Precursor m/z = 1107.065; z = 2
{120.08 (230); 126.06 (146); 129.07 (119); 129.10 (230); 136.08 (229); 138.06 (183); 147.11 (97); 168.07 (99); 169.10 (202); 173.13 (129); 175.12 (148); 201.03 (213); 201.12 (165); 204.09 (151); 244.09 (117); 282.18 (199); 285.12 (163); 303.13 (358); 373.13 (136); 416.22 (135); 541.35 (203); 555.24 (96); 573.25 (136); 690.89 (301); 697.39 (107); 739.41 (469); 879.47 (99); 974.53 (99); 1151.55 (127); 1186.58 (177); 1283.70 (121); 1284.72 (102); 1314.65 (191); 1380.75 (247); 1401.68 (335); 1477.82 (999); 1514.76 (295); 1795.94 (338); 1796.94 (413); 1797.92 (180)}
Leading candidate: TVDQEYPPPIVNFGDLGPVR
Estimated confidence: 90%
Competing matches: n/a
Modified residues: none
Calculated mass: 2212.1164 Da
Matched intensity: 42%
From protein: Protein transport protein Sec24C (GEV33_010725, A0A8J6HD79)
Species: Tenebrio molitor
Neutral mass: 2212.115 Da
Stretches of unproven order: T1-V2, D3-E5, P8-D15, L16-V19
Annotation: 120.08 imm F, 136.08 imm Y, 173.13 a2, 175.12 y1, 201.12 b2, 244.09 int. DQ, 373.13 int. DQE, 541.35 y5, 555.24 b5-H2O, 573.25 b5, 690.89 y13++, 739.41 y14++, 1380.75 y13, 1477.82 y14

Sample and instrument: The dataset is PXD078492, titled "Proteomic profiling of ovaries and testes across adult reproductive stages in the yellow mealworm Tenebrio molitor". The sample analysed here came from Tenebrio molitor. Experimental condition: material: ovary; time: 1 days post-eclosion. Digest: trypsin. Fragment spectra were generated by HCD and measured on Q Exactive HF.